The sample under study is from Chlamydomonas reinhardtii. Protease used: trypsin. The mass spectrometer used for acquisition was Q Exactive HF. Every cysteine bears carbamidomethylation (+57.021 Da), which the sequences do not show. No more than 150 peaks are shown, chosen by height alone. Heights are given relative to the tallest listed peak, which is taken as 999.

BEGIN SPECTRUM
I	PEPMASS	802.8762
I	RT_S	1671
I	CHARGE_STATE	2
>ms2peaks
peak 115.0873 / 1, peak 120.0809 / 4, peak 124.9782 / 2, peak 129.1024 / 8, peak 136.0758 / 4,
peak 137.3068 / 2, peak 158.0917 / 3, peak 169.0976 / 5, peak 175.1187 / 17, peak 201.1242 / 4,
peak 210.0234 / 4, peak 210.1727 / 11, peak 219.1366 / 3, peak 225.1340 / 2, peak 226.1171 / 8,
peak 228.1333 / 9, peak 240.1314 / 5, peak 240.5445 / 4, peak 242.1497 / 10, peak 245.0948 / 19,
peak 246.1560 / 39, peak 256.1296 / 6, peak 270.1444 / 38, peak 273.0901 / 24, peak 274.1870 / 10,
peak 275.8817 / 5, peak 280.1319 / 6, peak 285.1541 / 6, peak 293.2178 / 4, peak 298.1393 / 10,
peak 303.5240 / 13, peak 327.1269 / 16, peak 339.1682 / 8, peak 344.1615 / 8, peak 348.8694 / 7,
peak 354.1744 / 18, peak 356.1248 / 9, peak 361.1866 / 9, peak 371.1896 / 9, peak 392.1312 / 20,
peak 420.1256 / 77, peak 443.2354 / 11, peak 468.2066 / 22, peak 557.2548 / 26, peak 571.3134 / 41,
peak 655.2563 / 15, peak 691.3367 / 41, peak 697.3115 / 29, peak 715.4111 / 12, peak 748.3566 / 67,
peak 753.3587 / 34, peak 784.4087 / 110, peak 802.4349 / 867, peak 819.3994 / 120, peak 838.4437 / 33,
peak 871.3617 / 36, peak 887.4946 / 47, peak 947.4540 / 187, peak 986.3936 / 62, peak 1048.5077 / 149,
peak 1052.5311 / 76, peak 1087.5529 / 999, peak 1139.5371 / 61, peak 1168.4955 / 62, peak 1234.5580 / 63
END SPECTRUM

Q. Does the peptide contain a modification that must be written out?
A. Yes, formylation on the N-terminus.

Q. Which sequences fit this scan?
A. (fo)-AAVTDATGAASSAAADAR
Confidence in the match: 0.85

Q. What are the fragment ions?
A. y(1)-17 158.0917 | y(1) 175.1187 | a(3) 242.1497 | y(2) 246.1560 | b(3) 270.1444 | y(3) 361.1866 | b(4) 371.1896 | b(5)-18 468.2066 | b(6) 557.2548 | b(8)-18 697.3115 | y(8) 748.3566 | y(17)^2 753.3587 | y(9) 819.3994 | y(11) 947.4540 | y(12) 1048.5077 | y(14) 1234.5580

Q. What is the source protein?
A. Uncharacterized protein (CHLRE_06g263250v5, A0A2K3DMT2), residues 178 to 195.

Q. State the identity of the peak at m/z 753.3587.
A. What appears at m/z 753.3587 is y(17)^2, namely the last 17 residues (AVTDATGAASSAAADAR), charge 2+.